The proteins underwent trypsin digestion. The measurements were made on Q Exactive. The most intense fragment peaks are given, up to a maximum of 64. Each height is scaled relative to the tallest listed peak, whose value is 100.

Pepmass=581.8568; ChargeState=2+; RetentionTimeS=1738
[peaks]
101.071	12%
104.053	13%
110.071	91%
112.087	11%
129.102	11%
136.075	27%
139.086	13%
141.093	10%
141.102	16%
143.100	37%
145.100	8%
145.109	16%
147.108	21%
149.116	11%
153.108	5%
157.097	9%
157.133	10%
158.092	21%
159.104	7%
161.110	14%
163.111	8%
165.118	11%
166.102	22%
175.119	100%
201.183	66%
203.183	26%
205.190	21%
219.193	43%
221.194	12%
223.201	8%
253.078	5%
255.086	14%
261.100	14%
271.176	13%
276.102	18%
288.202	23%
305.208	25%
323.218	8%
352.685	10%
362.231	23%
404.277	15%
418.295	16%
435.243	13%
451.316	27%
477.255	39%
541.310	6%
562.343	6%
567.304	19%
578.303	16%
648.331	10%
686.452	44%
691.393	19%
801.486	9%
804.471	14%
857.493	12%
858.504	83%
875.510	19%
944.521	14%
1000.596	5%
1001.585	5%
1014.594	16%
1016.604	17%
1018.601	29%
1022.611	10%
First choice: [iTRAQ8plex]-GDTLLAIR 0.99
Modifications: an iTRAQ 8-plex tag on the N-terminus
Formula: C44[13C]7H91N14[15N]O15
Matched intensity: 30%
Cleavages seen: 7 of 7
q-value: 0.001
Stretches of unproven order: none
Annotation: {"175.119": "y1", "686.452": "y6", "477.255": "b2", "305.208": "tag ion", "288.202": "y2", "362.231": "b1", "158.092": "y1-17", "691.393": "b4", "875.510": "b6", "578.303": "b3", "804.471": "b5", "271.176": "y2-17", "857.493": "b6-18", "112.087": "R-17 immonium", "801.486": "y7"}